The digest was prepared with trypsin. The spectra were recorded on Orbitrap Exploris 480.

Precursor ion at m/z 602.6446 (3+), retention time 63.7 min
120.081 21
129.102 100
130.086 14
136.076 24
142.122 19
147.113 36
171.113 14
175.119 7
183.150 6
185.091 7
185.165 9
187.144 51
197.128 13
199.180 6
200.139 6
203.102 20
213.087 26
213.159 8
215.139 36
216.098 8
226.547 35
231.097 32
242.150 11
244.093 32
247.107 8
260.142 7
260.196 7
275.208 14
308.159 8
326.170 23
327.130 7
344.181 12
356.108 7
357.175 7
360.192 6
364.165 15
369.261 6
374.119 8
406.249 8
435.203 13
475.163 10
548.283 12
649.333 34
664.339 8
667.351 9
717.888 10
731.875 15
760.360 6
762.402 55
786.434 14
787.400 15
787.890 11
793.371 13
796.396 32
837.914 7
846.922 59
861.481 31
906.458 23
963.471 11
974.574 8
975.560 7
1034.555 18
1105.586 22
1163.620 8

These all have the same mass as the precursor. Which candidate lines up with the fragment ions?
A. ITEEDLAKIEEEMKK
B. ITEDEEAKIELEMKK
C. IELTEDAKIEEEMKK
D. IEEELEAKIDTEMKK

A.

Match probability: 99%
Peaks accounted for: 129.102 is y1-H2O, 130.086 is y1-NH3, 147.113 is y1, 187.144 is a2, 197.128 is b2-H2O, 215.139 is b2, 275.208 is y2, 326.170 is b3-H2O, 344.181 is b3, 356.108 is EED-H2O internal, 374.119 is EED internal, 406.249 is y3, 475.163 is TEED internal, 664.339 is y5, 667.351 is y11++, 731.875 is y12++, 787.890 is y13-NH3++, 793.371 is y6, 796.396 is y13++, 837.914 is y14-H2O++, 846.922 is y14++, 906.458 is y7, 1034.555 is y8, 1105.586 is y9
Likely interfering peptide: ETIVITLAC(+57.02)GK [z=2] - 231.097 is b2, 364.165 is y3, 435.203 is y4, 548.283 is y5, 649.333 is y6, 861.481 is y8, 974.574 is y9